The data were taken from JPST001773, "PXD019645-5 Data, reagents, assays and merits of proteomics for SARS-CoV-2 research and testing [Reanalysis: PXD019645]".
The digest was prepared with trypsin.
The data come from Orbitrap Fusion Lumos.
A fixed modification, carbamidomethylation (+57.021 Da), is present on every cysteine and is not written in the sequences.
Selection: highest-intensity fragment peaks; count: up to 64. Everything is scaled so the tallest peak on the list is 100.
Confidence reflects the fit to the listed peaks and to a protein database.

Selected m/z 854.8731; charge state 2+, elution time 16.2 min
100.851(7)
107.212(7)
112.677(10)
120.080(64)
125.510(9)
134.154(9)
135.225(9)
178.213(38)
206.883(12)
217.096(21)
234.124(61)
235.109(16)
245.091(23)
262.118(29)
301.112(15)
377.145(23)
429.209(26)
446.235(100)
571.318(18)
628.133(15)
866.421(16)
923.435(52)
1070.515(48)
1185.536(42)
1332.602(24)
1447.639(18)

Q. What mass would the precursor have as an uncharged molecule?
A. Neutral mass = 2 × (m/z − 1.00728) = 1707.732 Da.

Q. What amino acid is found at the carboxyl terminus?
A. Arginine [R].

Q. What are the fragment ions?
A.
- 120.08: immonium F
- 234.12: a2
- 245.09: b2-NH3
- 262.12: b2
- 377.15: b3
- 429.21: y4-NH3
- 446.24: y4
- 866.42: y7
- 923.44: y8
- 1070.52: y9
- 1185.54: y10
- 1332.60: y11
- 1447.64: y12

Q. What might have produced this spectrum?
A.
1. NFDFDFGFCIPSSR - near certain, 99%